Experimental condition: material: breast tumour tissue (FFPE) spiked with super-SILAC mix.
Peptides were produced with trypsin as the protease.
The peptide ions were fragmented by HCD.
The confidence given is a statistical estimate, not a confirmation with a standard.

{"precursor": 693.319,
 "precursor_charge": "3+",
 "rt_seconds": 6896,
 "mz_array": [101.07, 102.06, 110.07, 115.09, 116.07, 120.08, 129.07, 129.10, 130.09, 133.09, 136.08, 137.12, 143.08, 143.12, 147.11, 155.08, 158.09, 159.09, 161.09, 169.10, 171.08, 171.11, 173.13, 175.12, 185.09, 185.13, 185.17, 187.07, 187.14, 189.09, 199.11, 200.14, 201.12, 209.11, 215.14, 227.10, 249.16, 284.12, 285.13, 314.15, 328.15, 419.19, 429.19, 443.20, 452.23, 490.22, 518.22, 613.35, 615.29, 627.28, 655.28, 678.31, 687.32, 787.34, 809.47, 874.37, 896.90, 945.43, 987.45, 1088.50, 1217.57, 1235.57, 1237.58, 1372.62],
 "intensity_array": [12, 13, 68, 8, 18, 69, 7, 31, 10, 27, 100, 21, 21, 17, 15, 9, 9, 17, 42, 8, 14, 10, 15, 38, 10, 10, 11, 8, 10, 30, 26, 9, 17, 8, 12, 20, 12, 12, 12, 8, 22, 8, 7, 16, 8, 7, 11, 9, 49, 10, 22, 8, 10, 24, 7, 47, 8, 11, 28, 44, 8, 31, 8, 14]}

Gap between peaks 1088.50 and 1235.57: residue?
The observed gap, 147.07, agrees with the residue mass of phenylalanine (F), 147.07.

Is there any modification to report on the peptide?
Nope.

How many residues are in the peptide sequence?
A total of 18 residues.

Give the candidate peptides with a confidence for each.
#1 TSPEGYAHFTLSGDYYNR (confidence 99%)

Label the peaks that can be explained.
imm Y at 136.08 | imm F at 120.08 | imm H at 110.07 | y4+ at 615.29 | y7+ at 874.37 | y9+ at 1088.50 | a2+ at 161.09 | y1+ at 175.12 | y10+ at 1235.57 | b2+ at 189.09 | y8+ at 987.45 | int. PE-CO at 199.11 | y6+ at 787.34 | int. PEGYAH at 655.28 | int. PE at 227.10 | int. LS at 201.12 | int. LS-CO at 173.13 | b2-H2O+ at 171.08 | y11+ at 1372.62 | imm E at 102.06 | int. PEG at 284.12 | int. TL at 215.14 | int. PEGYA at 518.22 | y16++ at 945.43 | int. TL-CO at 187.14 | int. SP at 185.09 | precursor-H2O+++ at 687.32 | y1-NH3+ at 158.09 | int. EG at 187.07 | y3+ at 452.23 | y11-NH3++ at 678.31 | y15++ at 896.90 | int. GYAH at 429.19

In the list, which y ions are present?
y1, y3, y4, y6, y7, y8, y9, y10, y11, y15 and y16.